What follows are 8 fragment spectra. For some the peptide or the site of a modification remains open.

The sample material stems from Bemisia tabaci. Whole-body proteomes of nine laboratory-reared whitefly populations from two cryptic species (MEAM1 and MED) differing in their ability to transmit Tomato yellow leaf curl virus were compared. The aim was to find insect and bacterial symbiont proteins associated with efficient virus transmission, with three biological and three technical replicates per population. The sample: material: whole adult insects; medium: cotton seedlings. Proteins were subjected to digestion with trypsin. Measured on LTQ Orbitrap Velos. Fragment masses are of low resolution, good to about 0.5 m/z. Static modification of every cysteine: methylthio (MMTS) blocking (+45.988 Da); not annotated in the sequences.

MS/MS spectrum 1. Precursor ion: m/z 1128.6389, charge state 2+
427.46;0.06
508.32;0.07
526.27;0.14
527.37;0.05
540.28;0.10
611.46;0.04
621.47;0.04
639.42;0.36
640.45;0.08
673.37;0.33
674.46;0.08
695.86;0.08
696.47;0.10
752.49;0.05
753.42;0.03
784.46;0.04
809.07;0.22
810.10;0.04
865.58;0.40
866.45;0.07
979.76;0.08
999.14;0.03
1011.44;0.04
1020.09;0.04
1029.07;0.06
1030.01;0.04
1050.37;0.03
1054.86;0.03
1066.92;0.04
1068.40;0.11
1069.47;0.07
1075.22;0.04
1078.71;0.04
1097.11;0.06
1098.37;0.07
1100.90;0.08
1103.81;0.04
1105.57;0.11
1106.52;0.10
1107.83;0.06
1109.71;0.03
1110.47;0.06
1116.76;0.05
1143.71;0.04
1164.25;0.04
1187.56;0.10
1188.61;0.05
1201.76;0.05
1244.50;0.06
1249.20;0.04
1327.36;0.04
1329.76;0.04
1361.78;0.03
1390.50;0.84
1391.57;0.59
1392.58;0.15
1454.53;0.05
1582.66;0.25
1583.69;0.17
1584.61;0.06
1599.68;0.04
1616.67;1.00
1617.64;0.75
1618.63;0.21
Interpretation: VVVLDIPEPPQGPLQPTNITK picked at isotope +1
Confidence: near certain
Source protein: non-specific serine/threonine protein kinase (BEMITA_LOCUS13833, A0A9P0AP93); Precursor neutral mass: 2255.263 Da (M+1 peak); Order not shown by the fragments: V3-D5, P7-E8, P9-Q11, P13-L14, P16-K21
Fragment assignments: y15 = 1616.67, y13 = 1390.50, y15+i = 1617.64, y13+i = 1391.57, y16^2 or b8 = 865.58, b6 = 639.42, y6 = 673.37, b15 = 1582.66, y15^2 = 809.07, b15+i = 1583.69, b5 = 526.27, y10 = 1068.40, b11 = 1187.56, y13^2 = 695.86, y6+i = 674.46, b6+i = 640.45, y10+i = 1069.47, b5-18 = 508.32, y19^2 = 1029.07, b12 = 1244.50, b14 = 1454.53, b5+i = 527.37, b11+i = 1188.61, y15-17 = 1599.68, a6 = 611.46, y7-17 = 784.46, y9 = 1011.44, b6-18 = 621.47, y20^2 = 1078.71, y10-18 = 1050.37

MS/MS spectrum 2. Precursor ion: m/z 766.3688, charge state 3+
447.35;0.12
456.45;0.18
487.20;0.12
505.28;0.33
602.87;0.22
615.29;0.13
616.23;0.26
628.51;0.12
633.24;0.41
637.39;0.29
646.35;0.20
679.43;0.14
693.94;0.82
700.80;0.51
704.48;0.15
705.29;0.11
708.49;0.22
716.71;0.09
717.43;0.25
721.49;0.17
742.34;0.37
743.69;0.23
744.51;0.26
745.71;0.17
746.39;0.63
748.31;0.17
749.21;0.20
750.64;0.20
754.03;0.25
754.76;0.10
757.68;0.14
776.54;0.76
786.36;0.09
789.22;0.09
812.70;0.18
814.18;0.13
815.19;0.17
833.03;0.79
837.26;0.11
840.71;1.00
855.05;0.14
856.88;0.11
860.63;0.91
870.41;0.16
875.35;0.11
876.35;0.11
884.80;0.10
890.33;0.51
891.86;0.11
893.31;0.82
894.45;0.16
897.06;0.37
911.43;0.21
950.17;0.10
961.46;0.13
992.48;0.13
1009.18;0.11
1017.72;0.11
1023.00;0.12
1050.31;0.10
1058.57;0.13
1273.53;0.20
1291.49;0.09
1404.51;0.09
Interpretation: YVAGSVQGQAGDASLFIQN[+0.9840]HAY
Confidence: very likely
Source protein: Fructose-bisphosphate aldolase (BEMITA_LOCUS3829, A0A9P0A1T8); Precursor neutral mass: 2296.085 Da; Order not shown by the fragments: Y1-V6, Q7-Q9, G11-A13, N19-H20, A21-Y22
Fragment assignments: y16^2 = 860.63, y7 = 893.31, b15-18^2 = 693.94, b17^2 = 833.03, b16^2 = 776.54, y6 = 746.39, b9 = 890.33, y5 = 633.24, b18^2 = 897.06, y4 = 505.28, b14-18^2 = 637.39, y5-17 = 616.23, b13^2 = 602.87, b14^2 = 646.35, y7+i = 894.45, y13^2 = 704.48, b10 = 961.46, b21^2 or y21-18^2 = 1058.57, y5-18 = 615.29, y4-18 = 487.20, b20^2 = 1023.00, y7^2 = 447.35, y7-18 = 875.35, b14 = 1291.49, b15 = 1404.51

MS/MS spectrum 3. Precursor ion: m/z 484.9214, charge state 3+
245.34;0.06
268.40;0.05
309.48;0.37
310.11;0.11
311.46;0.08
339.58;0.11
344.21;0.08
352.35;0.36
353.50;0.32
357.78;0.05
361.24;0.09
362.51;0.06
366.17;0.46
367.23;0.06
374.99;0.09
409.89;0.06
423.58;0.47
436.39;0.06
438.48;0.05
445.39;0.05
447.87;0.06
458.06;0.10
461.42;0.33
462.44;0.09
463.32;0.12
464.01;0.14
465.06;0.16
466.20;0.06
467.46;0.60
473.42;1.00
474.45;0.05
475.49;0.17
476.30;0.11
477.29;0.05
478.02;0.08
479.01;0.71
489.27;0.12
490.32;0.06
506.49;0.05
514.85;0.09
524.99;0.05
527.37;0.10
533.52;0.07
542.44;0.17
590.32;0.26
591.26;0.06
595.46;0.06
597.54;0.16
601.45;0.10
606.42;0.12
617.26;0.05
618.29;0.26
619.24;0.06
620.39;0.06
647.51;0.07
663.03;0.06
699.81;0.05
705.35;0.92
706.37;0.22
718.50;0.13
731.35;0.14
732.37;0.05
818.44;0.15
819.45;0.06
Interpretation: QLQHQLN[+0.9840]EVQSK
Confidence: very likely
Source protein: Myosin heavy chain, muscle (BEMITA_LOCUS1370, A0A9P0A0Z4); Precursor neutral mass: 1451.742 Da; Order not shown by the fragments: H4-Q5, V9-K12
Fragment assignments: y6 = 705.35, prec-18^3 = 479.01, y4 = 461.42, b5-17 = 618.29, y5 = 590.32, y6+i = 706.37, y9^2 = 542.44, y7 = 818.44, y10^2 = 606.42, b4-18 = 489.27, b10-18^2 = 601.45, y4+i = 462.44, b6^2 = 374.99, y5+i = 591.26, y7+i = 819.45, b5-17+i = 619.24, y7^2 = 409.89, y11^2 = 663.03

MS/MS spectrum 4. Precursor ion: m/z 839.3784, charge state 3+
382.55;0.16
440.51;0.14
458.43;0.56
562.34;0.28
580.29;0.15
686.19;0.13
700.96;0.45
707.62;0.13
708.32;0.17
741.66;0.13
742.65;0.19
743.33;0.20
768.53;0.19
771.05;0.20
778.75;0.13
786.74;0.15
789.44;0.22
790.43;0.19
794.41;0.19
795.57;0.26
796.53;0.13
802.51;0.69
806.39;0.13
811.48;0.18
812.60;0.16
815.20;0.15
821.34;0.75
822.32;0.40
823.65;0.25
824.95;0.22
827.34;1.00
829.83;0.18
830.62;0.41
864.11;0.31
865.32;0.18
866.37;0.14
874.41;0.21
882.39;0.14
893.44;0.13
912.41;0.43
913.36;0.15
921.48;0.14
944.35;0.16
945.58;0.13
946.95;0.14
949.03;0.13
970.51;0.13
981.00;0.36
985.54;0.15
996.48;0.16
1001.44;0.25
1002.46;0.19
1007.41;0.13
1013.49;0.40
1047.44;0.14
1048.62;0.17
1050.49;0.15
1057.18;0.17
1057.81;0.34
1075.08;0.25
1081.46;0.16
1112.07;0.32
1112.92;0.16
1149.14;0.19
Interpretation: Q[+0.9840]GYGMSETSPCTTLTPWNLPASK
Confidence: toss-up
Also possible: QGYGMSETSPCTTLTPWNLPASK picked at isotope +1 (long shot)
The extra dalton could be deamidation or an isotope peak.
Precursor neutral mass: 2515.113 Da
Fragment assignments, assuming the first: y8 = 912.41, y9 = 1013.49, b19^2 = 1057.81, b18^2 = 1001.44, y9-17 = 996.48, b17^2 = 944.35, y8+i = 913.36

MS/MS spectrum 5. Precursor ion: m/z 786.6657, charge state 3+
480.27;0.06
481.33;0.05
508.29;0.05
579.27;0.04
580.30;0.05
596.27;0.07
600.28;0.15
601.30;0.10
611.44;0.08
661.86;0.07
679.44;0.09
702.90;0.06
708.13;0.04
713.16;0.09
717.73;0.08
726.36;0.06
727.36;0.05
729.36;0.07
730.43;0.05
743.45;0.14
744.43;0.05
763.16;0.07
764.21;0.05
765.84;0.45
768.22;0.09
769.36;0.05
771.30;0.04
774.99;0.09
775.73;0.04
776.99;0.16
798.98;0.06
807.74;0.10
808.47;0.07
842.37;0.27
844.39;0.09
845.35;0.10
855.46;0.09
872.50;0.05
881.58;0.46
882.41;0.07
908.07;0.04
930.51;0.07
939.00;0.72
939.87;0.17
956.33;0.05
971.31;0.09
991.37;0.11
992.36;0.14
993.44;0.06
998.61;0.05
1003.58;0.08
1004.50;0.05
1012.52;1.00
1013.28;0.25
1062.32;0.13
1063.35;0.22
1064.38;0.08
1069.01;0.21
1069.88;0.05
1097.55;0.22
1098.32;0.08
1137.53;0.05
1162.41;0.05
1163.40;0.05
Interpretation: YGLFDFEYTHQCQGTSEASK picked at isotope +1
Confidence: near certain
Source protein: ADF-H domain-containing protein (BEMITA_LOCUS1067, A0A9P0G1H1); Precursor neutral mass: 2356.975 Da (M+1 peak); Order not shown by the fragments: Y1-G2, F6-E7, H10-Q11, C12-Q13, G14-A18, S19-K20
Fragment assignments: y17^2 = 1012.52, y16^2 = 939.00, y15^2 = 881.58, y18^2 = 1069.01, b6 or y13^2 = 743.45, b18^2 = 1062.32, y14^2 or y8 = 807.74, y18^3 = 713.16, y7 = 679.44, y11^2 = 611.44, b5 = 596.27, y12^2 = 661.86, y9 = 956.33, b7 = 872.50

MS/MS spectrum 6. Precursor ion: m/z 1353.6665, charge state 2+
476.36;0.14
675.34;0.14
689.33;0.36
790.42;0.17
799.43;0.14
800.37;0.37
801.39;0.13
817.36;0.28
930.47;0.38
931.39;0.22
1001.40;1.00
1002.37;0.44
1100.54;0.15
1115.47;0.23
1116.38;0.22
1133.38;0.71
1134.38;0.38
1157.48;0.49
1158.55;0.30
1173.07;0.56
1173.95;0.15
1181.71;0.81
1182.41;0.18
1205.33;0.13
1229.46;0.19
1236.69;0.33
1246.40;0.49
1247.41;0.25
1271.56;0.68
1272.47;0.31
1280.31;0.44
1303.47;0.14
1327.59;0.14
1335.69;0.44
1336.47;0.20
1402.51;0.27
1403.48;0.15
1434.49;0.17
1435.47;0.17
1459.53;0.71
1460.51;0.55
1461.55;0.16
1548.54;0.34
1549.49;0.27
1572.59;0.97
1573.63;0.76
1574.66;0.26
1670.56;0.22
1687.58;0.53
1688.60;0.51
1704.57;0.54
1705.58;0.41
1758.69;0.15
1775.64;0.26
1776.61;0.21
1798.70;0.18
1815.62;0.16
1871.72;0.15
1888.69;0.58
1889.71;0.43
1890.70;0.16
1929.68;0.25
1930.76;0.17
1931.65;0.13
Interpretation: SKQPAYTNQDLGMNGVAIQNVDVDK picked at isotope +1
Confidence: very likely
Also possible: SKQPAYTNQDLGMN[+0.9840]GVAIQNVDVDK (long shot)
The extra dalton could be deamidation or an isotope peak.
Precursor neutral mass: 2705.318 Da (M+1 peak); Order not shown by the fragments: S1-Q3, P4-Y6, N20-D22, V23-K25
Fragment assignments, assuming the first: y9 = 1001.40, y15 = 1572.59, y22^2 = 1181.71, y15+i = 1573.63, b10 = 1133.38, y14 = 1459.53, y12 = 1271.56, b18 = 1888.69, b22^2 = 1173.07, y14+i = 1460.51, b16 = 1704.57, y16 = 1687.58, y16+i = 1688.60, y11 = 1157.48, b11 = 1246.40, y9+i = 1002.37, b18+i = 1889.71, b16+i = 1705.58, b10+i = 1134.38, y8 = 930.47, y6 = 689.33, b14 = 1548.54, y12+i = 1272.47, y11+i = 1158.55, y7 = 817.36, y13 = 1402.51, b14+i = 1549.49, b17 = 1775.64, y18 = 1929.68, b11+i = 1247.41, b10-18 or b21^2 = 1115.47, y8+i = 931.39, y16-17 = 1670.56, b17+i = 1776.61, b11-17 = 1229.46, y17-17 = 1798.70, b13 = 1434.49, y18+i = 1930.76, b13+i = 1435.47, y17 = 1815.62, y13+i = 1403.48, y10 = 1100.54, b17-17 = 1758.69, b18-17 = 1871.72, b6 = 675.34, b12 = 1303.47

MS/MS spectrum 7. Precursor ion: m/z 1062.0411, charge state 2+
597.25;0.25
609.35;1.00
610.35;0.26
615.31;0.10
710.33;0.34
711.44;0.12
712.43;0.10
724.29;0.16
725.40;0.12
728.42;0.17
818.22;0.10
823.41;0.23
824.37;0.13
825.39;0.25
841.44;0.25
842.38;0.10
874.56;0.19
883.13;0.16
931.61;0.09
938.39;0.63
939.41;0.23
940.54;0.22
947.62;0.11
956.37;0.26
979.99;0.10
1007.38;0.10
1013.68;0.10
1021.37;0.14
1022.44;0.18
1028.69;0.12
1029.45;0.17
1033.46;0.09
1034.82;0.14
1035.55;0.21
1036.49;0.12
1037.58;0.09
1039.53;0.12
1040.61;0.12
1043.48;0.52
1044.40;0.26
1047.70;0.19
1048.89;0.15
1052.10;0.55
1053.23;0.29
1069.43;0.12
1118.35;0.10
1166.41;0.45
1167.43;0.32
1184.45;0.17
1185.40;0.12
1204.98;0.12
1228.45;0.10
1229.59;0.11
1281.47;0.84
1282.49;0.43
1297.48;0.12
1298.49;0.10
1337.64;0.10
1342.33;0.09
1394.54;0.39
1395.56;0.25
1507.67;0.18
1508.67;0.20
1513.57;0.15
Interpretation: ELDQELLDIDLTDPDLHK picked at isotope +1
Confidence: near certain
Source protein: Uncharacterized protein (BEMITA_LOCUS731, A0A9P0EYE6); Precursor neutral mass: 2122.068 Da (M+1 peak); Order not shown by the fragments: E1-D3, Q4-E5, P14-K18
Fragment assignments: y5 = 609.35, y11 = 1281.47, y8 = 938.39, prec-18^2 = 1052.10, y10 = 1166.41, y11+i = 1282.49, y12 = 1394.54, b6-18 = 710.33, y10+i = 1167.43, y5+i = 610.35, b8 = 956.37, y7 = 825.39, b7 = 841.44, b5-18 = 597.25, y12+i = 1395.56, b7-18 = 823.41, y13+i = 1508.67, y13 = 1507.67, b6 = 728.42, b10 = 1184.45, y6 = 724.29, y15^2 = 883.13, b13 = 1513.57, b10+i = 1185.40, b11 = 1297.48, b9 = 1069.43, b6-18+i = 711.44, b11+i = 1298.49, b7+i = 842.38, b5 = 615.31

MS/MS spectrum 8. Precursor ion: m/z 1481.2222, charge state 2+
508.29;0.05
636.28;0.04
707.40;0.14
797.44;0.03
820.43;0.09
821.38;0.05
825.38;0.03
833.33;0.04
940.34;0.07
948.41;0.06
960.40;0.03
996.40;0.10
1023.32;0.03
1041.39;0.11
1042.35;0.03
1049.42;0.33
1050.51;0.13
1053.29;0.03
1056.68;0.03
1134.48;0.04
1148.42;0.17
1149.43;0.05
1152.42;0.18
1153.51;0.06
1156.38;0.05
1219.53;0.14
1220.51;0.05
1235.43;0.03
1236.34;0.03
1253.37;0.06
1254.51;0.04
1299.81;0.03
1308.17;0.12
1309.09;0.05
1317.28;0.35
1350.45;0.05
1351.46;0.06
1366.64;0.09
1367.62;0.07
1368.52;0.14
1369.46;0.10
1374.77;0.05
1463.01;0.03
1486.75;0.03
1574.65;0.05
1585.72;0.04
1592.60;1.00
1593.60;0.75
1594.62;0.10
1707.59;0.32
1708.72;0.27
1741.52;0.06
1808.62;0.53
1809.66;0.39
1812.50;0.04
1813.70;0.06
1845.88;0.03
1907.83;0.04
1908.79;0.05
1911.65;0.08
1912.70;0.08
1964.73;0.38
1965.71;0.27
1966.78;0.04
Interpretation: VIDPYSASYGVTDPEFAVTQIAQTTMR picked at isotope +1
Confidence: near certain
Source protein: Band 7 domain-containing protein (BEMITA_LOCUS877, A0A9P0EXP3); Precursor neutral mass: 2960.430 Da (M+1 peak); Order not shown by the fragments: V1-I2, P4-S8, P14-E15, T24-R27
Fragment assignments: y14 = 1592.60, y14+i = 1593.60, y16 = 1808.62, y16+i = 1809.66, y18 = 1964.73, y24^2 = 1317.28, y9 = 1049.42, y15 = 1707.59, y18+i = 1965.71, y15+i = 1708.72, b11 = 1152.42, y10 = 1148.42, b13 = 1368.52, y6 = 707.40, y11 = 1219.53, y9+i = 1050.51, y24-18^2 = 1308.17, b9 = 996.40, b13+i = 1369.46, y7 = 820.43, y12 = 1366.64, b18 = 1911.65, b18+i = 1912.70, y12+i = 1367.62, y8 = 948.41, b12 = 1253.37, b16 = 1741.52, b11+i = 1153.51, y11+i = 1220.51, y17+i = 1908.79, y14-18 = 1574.65, y4 = 508.29, y10+i = 1149.43, y25^2 = 1374.77, b13-18 = 1350.45, y7+i = 821.38, y5 = 636.28, b8 = 833.33, b12+i = 1254.51, y17 = 1907.83, b11-18 = 1134.48, b12-18 = 1235.43, b12-18+i = 1236.34, b10 = 1053.29